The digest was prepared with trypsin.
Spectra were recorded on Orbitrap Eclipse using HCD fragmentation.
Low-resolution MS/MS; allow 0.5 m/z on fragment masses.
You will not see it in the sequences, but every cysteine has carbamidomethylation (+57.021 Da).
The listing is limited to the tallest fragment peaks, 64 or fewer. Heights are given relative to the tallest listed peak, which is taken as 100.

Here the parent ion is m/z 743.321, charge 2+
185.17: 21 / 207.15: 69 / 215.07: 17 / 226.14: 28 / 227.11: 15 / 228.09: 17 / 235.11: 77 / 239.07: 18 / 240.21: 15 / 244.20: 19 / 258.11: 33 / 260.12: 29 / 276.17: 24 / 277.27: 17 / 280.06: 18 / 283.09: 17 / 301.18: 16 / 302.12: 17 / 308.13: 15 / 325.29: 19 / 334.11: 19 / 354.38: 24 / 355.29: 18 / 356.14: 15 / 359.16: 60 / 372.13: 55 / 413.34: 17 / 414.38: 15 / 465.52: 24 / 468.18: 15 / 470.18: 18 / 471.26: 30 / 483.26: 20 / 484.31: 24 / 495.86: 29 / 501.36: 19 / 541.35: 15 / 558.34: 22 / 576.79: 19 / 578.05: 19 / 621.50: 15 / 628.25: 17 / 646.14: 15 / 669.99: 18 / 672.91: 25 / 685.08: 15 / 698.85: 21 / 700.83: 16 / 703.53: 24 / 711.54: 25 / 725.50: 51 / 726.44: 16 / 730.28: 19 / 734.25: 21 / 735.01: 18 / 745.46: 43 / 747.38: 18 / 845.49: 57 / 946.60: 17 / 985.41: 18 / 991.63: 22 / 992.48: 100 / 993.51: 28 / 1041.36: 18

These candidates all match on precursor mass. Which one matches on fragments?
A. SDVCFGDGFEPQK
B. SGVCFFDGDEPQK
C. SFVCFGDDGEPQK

The answer is C.

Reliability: firm
Marked peaks: 207.15: a2, 235.11: b2, 334.11: b3, 372.13: y3, 483.26: y4-H2O, 484.31: y4-NH3, 501.36: y4, 541.35: y5-NH3, 558.34: y5, 576.79: y10++, 734.25: precursor-H2O++, 845.49: y8, 985.41: b9, 992.48: y9, 993.51: y9 isotope